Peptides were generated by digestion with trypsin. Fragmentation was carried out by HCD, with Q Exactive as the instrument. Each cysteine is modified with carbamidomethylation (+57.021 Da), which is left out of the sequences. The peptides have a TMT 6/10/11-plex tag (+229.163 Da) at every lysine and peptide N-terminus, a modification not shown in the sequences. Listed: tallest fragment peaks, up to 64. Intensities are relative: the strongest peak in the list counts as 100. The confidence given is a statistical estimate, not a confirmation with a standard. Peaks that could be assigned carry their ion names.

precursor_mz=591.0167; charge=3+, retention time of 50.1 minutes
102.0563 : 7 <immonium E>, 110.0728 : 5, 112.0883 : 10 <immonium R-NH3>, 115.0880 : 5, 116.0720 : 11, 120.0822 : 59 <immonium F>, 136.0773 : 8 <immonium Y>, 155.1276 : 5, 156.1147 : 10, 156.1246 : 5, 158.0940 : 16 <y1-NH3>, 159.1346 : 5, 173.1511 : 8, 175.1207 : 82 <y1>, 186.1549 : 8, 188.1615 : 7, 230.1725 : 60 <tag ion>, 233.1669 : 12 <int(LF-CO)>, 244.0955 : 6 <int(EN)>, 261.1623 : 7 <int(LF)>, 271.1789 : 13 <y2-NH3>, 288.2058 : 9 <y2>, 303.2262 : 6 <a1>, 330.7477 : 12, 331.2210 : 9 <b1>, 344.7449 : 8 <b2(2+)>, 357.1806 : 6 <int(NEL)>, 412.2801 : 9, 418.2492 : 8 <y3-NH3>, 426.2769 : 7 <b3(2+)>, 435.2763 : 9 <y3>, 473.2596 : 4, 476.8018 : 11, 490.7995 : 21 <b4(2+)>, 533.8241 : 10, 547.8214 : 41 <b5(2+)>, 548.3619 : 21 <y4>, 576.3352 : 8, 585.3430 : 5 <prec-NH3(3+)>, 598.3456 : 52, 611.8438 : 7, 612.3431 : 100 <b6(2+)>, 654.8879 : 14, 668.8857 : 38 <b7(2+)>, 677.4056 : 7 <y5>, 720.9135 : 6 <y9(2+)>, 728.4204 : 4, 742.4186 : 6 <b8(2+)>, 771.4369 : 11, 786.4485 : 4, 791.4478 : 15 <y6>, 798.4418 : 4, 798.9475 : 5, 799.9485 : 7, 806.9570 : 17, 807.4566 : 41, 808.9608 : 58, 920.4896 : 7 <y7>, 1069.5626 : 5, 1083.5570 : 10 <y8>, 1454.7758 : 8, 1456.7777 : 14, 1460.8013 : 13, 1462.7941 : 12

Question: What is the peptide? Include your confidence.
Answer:
#1 TKYENELFLR (confidence 99%)

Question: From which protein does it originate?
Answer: Keratin, type I cytoskeletal 16 (Krt16, Q9Z2K1, Mus musculus), residues 200 to 209; it is shared, with other genes numbering 1.

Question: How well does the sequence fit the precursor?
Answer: +11.3 ppm, based on a calculated m/z of 591.0100.

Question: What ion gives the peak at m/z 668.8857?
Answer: The peak at m/z 668.8857 is assigned to b7(2+), which represents the first 7 residues (TKYENEL), charge 2+.